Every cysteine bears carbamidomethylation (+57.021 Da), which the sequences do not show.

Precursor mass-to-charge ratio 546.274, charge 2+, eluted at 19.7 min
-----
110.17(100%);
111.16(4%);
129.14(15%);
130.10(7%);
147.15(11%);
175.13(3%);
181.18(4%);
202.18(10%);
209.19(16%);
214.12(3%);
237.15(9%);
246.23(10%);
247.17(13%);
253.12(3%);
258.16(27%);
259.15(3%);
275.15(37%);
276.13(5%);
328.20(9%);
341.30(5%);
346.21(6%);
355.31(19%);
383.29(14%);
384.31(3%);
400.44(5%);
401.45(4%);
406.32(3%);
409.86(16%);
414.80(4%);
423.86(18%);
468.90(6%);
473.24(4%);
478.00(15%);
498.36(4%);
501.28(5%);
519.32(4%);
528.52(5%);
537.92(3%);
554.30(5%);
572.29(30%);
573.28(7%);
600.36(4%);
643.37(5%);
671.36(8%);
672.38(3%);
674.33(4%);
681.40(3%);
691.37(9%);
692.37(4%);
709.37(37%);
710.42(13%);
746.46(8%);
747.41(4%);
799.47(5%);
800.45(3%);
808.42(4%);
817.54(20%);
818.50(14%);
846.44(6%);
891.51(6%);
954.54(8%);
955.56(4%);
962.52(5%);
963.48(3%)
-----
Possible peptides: {"HHATFDHVK": 0.99}
PTMs: none | Matched intensity: 49% | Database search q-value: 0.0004 | Protein: Uncharacterized protein (Tb10.389.1160, Q388Z1) | Taxon: Trypanosoma brucei | Order not fixed by the main ion series: T4-F5
Ions assigned: y1 (147.15), y2 (246.23), y3 (383.29), y4 (498.36), y6 (746.46), y7 (817.54), y8 (954.54), y8++ (478.00), b2 (275.15), b3 (346.21), b6 (709.37), b6++ (355.31), b7 (846.44), b7++ (423.86), y1-H2O (129.14), y7-H2O (799.47), b2-NH3 (258.16), b3-H2O (328.20), b6-H2O (691.37), a2 (247.17), a6 (681.40), y3 isotope (384.31), b6-H2O isotope (692.37), b6 isotope (710.42), y6 isotope (747.41), y8 isotope (955.56)

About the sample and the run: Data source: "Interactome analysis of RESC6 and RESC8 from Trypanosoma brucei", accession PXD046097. The origin of the sample is Trypanosoma brucei. Sample details: strain: procyclic form 29-13; material: mitochondrial extract; extract: streptavidin pulldown of biotinylated proteins; genotype: RESC8-TurboID, RESC14 RNAi. Proteins were cut into peptides with trypsin. The instrument was Orbitrap Fusion Lumos, and the fragmentation method was HCD. Fragment m/z values are accurate only to about 0.5.